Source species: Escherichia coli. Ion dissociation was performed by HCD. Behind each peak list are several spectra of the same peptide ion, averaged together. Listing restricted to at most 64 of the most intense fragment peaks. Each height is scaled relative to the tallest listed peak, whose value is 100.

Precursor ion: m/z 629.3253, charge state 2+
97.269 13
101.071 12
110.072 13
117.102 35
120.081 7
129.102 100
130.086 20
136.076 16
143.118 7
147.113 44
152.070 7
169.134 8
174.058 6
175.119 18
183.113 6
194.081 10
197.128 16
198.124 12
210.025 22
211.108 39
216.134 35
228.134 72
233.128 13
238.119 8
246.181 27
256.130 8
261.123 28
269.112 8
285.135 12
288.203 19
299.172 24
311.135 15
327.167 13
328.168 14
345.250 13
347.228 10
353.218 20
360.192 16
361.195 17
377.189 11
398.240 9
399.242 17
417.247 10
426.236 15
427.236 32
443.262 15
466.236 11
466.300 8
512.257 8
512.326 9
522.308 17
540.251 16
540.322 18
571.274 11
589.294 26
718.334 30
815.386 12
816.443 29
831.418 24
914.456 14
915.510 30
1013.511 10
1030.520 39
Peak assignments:
175.119  y(1) +R
288.203  y(2) +I
417.247  y(3) +E
589.294  y(5) +GD
718.334  y(6) +Q[Deamidated]
831.418  y(7) +I
1030.520  y(9) +AQ
228.134  b(2) +VQ
299.172  b(3) +A
427.236  b(4) +Q
399.242  y(3)-H2O
211.108  b(2)-NH3
522.308  b(5)-H2O
328.168  QAQ internal
101.071  imm Q
Rank 1: VQAQIQ[Deamidated]GDEIR
Probability correct: 0.99
PTMs: deamidation on Q6 | Molecular formula: C52H88N16O20 | Calculated monoisotopic mass: 1256.6361 Da | Intensity explained: 33% | Protein match: Nucleotide-binding protein YajQ (yajQ, P0A8E7) | Protein positions: 121-131 | Protein's organism: Escherichia coli | Residues the ladder does not order: V1-Q2, G7-D8